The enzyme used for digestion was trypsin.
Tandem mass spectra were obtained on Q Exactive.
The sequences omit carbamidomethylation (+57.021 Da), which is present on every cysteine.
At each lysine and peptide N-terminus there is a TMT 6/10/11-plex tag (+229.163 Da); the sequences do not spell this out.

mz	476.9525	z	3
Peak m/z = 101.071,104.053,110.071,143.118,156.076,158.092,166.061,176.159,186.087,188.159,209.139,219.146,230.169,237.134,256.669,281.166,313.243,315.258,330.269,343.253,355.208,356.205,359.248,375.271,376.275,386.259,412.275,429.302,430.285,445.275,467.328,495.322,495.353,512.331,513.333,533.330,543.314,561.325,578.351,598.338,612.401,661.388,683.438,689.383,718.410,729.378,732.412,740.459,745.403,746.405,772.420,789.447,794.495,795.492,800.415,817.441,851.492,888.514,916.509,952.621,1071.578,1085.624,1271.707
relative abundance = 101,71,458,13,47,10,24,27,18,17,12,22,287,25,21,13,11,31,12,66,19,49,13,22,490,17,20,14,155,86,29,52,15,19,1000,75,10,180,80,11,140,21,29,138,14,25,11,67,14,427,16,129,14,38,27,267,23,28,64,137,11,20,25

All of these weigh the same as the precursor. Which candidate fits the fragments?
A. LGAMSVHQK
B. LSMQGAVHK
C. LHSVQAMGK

Select B (LSMQGAVHK).

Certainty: 99%
Matched peaks:
101.071	imm(Q)
104.053	imm(M)
110.071	imm(H)
158.092	int. QG-CO
186.087	int. QG
209.139	int. VH-CO
230.169	cleaved tag
237.134	int. VH
315.258	a1
343.253	b1
359.248	y1-NH3
376.275	y1
412.275	b2-H2O
430.285	b2
495.322	y2-H2O
513.333	y2
533.330	a3
543.314	b3-H2O
561.325	b3
612.401	y3
661.388	a4
683.438	y4
689.383	b4
718.410	a5
729.378	b5-NH3
740.459	y5
746.405	b5
789.447	a6
800.415	b6-NH3
817.441	b6
851.492	y6-NH3
888.514	a7
916.509	b7